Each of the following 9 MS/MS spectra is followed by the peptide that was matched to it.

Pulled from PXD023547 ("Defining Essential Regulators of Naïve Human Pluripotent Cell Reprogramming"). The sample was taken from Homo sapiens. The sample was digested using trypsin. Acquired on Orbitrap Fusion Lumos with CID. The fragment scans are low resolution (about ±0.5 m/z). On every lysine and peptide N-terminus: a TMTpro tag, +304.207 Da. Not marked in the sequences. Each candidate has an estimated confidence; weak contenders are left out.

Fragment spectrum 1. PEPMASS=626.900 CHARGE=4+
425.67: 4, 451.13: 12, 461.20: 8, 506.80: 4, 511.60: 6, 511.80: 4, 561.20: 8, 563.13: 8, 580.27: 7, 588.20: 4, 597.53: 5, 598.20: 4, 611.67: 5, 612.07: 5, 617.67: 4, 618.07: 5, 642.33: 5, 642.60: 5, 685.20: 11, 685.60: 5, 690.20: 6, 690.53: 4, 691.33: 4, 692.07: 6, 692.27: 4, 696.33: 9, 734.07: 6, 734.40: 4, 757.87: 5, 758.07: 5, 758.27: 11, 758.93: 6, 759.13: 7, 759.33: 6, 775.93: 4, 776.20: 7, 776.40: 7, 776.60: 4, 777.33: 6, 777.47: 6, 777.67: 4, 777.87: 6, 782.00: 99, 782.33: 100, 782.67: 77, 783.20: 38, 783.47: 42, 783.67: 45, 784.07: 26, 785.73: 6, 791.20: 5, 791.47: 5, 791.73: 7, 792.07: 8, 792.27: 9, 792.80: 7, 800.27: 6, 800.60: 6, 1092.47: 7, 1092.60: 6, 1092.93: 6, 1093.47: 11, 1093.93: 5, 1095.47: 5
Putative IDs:
- IKATVEELKEK | 0.99
Modifications: only the fixed ones; Share of listed intensity explained: 6%; Protein: Luc7-like protein 3 (LUC7L3, O95232)
Labelled peaks: 451.13 is y1 | 461.20 is b3^2 | 561.20 is b5^2 | 580.27 is y2 | 792.27 is y8^2

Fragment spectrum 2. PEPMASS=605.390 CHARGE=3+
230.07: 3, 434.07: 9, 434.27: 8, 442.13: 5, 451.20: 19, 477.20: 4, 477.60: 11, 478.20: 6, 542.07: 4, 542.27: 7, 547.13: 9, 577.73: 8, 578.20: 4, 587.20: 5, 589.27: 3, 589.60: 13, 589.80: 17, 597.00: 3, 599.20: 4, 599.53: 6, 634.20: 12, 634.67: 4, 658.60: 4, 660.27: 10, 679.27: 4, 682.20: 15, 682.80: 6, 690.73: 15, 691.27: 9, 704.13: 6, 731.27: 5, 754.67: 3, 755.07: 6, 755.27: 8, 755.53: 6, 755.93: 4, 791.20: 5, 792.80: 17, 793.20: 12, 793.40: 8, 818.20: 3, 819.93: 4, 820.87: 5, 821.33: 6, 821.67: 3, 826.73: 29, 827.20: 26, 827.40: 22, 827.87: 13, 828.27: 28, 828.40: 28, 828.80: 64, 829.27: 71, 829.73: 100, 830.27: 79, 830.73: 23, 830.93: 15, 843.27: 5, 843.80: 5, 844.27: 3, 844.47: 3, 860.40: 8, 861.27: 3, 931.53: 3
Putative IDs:
- EILAEAKK | 0.90
Modifications: only the fixed ones; Share of listed intensity explained: 14%; Protein: Immunoglobulin G-binding protein A (spa, P38507)
Labelled peaks: 434.07 is b1 | 451.20 is y1 | 477.60 is y3^2 | 542.27 is y4^2 | 547.13 is b2 | 577.73 is y5^2 | 634.20 is y6^2 | 660.27 is b3 | 690.73 is y7^2 | 731.27 is b4 | 860.40 is b5 | 861.27 is b5 iso1 | 931.53 is b6

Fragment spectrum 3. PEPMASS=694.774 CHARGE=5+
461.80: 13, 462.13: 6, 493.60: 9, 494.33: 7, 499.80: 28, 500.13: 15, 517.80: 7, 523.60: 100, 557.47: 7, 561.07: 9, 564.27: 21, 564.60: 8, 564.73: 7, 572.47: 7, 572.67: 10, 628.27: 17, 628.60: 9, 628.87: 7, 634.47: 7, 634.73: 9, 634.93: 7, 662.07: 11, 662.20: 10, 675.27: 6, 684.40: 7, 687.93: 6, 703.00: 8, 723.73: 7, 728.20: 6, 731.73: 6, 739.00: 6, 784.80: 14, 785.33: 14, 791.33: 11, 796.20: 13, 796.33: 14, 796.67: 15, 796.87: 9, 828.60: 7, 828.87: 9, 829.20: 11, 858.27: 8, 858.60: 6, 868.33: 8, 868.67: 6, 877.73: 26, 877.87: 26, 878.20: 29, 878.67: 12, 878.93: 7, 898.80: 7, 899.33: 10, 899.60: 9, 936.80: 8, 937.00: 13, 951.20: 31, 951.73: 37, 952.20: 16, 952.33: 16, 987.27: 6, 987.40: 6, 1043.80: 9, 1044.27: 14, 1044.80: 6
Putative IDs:
- FNKEQQNAFYEILHLPNLTEEQR | 0.99
Modifications: only the fixed ones; Share of listed intensity explained: 20%; Protein: Immunoglobulin G-binding protein A (spa, P38507)
Labelled peaks: 499.80 is b3^2 | 561.07 is y4 | 628.60 is b5^2 | 662.20 is y5 | 675.27 is y11^2 | 796.67 is y13^2 | 878.20 is y14^2 | 951.73 is y15^2 | 987.27 is y16^2 | 1044.27 is y17^2

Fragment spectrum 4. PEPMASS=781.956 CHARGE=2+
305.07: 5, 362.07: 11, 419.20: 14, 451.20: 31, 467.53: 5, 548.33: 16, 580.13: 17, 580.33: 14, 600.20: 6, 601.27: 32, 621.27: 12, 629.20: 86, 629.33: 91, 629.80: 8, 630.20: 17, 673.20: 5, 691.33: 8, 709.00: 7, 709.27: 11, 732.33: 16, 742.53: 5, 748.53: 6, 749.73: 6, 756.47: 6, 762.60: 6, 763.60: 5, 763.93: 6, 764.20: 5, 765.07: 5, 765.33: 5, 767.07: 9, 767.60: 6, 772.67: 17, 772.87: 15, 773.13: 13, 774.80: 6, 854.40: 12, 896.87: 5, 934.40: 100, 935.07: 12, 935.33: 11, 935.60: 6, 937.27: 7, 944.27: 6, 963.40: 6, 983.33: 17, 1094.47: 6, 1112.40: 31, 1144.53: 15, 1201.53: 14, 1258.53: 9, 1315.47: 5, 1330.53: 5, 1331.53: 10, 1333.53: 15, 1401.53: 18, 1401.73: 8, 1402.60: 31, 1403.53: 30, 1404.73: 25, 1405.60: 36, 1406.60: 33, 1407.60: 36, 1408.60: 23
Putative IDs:
- GGPLPQEEK | 0.99
Modifications: only the fixed ones; Share of listed intensity explained: 40%; Protein: pre-mRNA 3' end processing protein WDR33 (WDR33, Q9C0J8)
Labelled peaks: 362.07 is b1 | 419.20 is b2 | 451.20 is y1 | 580.13 is y2 | 601.27 is y8^2 | 629.33 is b4 | 691.33 is y3-H2O | 709.27 is y3 | 772.67 is prec-H2O^2 | 854.40 is b6 | 934.40 is y5 | 983.33 is b7 | 1094.47 is b8-H2O | 1112.40 is b8 | 1144.53 is y7 | 1201.53 is y8

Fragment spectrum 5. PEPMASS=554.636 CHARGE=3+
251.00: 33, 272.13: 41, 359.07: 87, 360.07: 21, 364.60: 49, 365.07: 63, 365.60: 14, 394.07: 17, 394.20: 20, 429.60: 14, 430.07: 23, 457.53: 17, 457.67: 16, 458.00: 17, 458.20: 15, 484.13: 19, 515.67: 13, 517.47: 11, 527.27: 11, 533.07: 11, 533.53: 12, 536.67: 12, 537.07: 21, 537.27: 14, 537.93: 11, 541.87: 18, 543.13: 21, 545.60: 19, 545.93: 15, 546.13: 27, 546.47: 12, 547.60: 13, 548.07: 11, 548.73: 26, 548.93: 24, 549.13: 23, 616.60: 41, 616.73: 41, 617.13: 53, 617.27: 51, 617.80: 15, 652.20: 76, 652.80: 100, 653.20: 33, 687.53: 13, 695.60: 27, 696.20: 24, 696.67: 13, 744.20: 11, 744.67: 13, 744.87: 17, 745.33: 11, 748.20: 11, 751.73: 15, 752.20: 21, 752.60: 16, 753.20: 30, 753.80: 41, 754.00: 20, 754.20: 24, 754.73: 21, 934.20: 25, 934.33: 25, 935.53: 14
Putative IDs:
- TPAAAAAM(+15.99)NLASPR | 0.90
Modifications: oxidation on M8; Share of listed intensity explained: 24%; Protein: Serine/arginine repetitive matrix protein 2 (SRRM2, Q9UQ35)
Labelled peaks: 272.13 is y2 | 359.07 is y3 | 360.07 is y3 iso1 | 430.07 is y4 | 543.13 is y5 | 548.73 is prec-H2O^3 | 617.13 is b10^2 | 652.80 is b11^2 | 744.20 is b13^2

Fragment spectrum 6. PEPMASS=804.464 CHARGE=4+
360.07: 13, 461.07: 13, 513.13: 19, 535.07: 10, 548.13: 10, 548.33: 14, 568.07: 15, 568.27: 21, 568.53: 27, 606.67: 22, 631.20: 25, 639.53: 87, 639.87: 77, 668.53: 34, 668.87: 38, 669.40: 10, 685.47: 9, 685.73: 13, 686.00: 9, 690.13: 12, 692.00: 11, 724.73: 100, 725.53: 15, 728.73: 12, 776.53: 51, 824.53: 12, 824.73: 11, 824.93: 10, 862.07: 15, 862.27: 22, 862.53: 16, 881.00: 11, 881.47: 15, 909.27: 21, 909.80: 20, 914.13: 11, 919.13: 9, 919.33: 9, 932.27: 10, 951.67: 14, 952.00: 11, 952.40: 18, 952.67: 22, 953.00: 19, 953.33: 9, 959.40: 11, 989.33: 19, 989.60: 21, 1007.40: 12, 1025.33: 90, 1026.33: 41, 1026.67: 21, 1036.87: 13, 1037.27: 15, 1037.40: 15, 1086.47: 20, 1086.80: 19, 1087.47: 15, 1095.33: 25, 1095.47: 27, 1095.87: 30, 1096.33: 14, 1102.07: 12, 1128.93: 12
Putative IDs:
- SKGIAYVEFVDVSSVPLAIGLTGQR | 0.90
Modifications: only the fixed ones; Share of listed intensity explained: 21%; Protein: RNA-binding protein 39 (RBM39, Q14498)
Labelled peaks: 360.07 is y3 | 461.07 is y4 | 606.67 is y12^2 | 631.20 is y6 | 824.53 is b2 | 881.47 is b3 | 909.80 is b11^2 | 959.40 is b12^2 | 1025.33 is y10 | 1026.33 is y10 iso1 | 1095.87 is b15^2

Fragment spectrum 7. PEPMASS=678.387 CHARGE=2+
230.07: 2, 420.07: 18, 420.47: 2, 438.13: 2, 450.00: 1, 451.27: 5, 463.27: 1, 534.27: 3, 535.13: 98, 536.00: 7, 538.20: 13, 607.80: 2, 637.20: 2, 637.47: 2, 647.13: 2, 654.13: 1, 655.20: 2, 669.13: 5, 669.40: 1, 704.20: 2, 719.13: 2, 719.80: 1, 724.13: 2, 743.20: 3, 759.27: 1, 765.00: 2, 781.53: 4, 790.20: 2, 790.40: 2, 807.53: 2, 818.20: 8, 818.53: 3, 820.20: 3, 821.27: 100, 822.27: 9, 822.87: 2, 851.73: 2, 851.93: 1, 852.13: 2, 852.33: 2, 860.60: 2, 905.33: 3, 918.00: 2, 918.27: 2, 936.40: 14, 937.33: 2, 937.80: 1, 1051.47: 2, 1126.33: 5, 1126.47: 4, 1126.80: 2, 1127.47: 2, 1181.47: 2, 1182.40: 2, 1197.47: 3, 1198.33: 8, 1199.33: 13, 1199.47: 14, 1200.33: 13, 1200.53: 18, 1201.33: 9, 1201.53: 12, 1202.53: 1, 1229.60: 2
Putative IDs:
- DDPSVSK | 0.99
Modifications: only the fixed ones; Share of listed intensity explained: 61%; Protein: Immunoglobulin G-binding protein A (spa, P38507)
Labelled peaks: 420.07 is b1 | 451.27 is y1 | 535.13 is b2 | 536.00 is b2 iso1 | 538.20 is y2 | 637.47 is y3 | 719.13 is b4 | 818.20 is b5 | 821.27 is y5 | 822.27 is y5 iso1 | 905.33 is b6 | 936.40 is y6 | 937.33 is y6 iso1

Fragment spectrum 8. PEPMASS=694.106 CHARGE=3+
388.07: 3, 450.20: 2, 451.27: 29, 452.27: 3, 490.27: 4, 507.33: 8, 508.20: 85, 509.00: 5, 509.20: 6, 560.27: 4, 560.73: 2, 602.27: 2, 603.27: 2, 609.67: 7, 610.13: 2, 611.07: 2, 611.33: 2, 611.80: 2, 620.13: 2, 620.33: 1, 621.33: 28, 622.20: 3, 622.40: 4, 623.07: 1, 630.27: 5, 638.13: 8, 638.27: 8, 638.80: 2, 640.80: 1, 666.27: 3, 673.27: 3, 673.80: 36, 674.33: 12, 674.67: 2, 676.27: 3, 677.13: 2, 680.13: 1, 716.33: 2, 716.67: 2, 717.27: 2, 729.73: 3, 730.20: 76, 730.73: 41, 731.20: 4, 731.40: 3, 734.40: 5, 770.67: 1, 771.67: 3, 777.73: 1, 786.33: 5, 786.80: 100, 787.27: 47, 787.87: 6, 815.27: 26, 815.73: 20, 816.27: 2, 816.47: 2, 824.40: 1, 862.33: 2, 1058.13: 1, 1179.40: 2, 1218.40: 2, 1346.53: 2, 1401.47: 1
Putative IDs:
- LLVPTQYVGAIIGK | 0.99
Modifications: only the fixed ones; Share of listed intensity explained: 63%; Protein: Insulin-like growth factor 2 mRNA-binding protein 1 (IGF2BP1, Q9NZI8)
Labelled peaks: 451.27 is y1 | 452.27 is y1 iso1 | 490.27 is y2-H2O | 508.20 is y2 | 560.27 is b7^2 | 621.33 is y3 | 622.20 is y3 iso1 | 630.27 is b3 | 638.27 is b9^2 | 673.80 is b10^2 | 730.20 is b11^2 | 734.40 is y4 | 786.80 is b12^2 | 815.27 is b13^2 | 862.33 is y6

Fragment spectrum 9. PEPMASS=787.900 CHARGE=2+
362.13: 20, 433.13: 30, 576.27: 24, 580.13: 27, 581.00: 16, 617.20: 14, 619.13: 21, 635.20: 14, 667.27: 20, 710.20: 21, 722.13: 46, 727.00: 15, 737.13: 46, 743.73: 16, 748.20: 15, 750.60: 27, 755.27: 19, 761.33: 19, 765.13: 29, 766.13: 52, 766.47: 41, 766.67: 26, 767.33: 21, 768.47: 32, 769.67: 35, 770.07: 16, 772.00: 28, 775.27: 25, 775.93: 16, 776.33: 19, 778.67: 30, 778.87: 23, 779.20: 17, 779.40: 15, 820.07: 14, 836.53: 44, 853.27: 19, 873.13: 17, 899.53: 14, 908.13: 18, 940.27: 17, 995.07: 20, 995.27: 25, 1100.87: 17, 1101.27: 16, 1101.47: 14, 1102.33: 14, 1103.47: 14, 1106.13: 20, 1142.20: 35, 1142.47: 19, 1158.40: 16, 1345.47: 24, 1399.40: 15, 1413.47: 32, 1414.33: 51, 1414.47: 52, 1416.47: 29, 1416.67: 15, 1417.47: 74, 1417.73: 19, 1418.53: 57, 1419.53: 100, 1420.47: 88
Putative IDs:
- GAFSSVSMSGGAGR | 0.90
Modifications: only the fixed ones; Share of listed intensity explained: 18%; Protein: Keratin, type II cytoskeletal 4 (KRT4, P19013)
Labelled peaks: 362.13 is b1 | 433.13 is b2 | 580.13 is b3 | 635.20 is y7 | 667.27 is b4 | 722.13 is y8 | 778.67 is prec-H2O^2 | 853.27 is b6 | 908.13 is y10 | 940.27 is b7 | 995.27 is y11 | 1142.20 is y12 | 1158.40 is b9